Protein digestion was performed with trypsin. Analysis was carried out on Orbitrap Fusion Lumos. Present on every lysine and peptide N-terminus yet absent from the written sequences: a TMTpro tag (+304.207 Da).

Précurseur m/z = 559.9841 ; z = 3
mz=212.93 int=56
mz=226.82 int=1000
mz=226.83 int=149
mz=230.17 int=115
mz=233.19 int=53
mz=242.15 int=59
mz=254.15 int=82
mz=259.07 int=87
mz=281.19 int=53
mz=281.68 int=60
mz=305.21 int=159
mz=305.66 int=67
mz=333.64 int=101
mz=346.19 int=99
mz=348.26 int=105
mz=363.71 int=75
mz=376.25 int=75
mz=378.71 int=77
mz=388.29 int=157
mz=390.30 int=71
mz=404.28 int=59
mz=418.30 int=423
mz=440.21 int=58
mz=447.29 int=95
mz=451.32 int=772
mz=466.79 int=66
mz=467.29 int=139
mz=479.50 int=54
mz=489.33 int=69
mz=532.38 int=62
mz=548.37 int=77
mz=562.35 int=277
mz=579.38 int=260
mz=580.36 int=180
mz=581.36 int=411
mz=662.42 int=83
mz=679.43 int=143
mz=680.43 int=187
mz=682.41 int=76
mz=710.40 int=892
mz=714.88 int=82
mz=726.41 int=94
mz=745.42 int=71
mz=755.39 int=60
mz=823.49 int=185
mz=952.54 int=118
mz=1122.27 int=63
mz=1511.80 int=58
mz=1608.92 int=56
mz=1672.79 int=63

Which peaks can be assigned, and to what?
| m/z | ion |
|---|---|
| 451.32 | y1 +K |
| 579.38 | y2 +Q |
| 726.41 | y3 +M[+15.9949] |
| 363.71 | y3^2 |
| 418.30 | b1 +L |
| 581.36 | b2 +Y |
| 710.40 | b3 +E |
| 823.49 | b4 +L |
| 952.54 | b5 +E |
| 562.35 | y2-NH3 |
| 281.68 | y2-NH3^2 |
| 662.42 | y3-CH4SO |
| 390.30 | a1 |
| 682.41 | a3 |
| 305.21 | cleaved tag |

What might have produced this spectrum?
LYELEM[+15.9949]QK 99%

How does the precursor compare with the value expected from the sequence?
0.0 ppm, based on a calculated m/z of 559.9841.

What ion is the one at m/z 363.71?
That's y3^2 at m/z 363.71, in other words the last 3 residues (MQK), charge 2+.

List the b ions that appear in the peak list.
b1, b2, b3, b4 and b5.

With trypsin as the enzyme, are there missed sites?
No missed cleavages.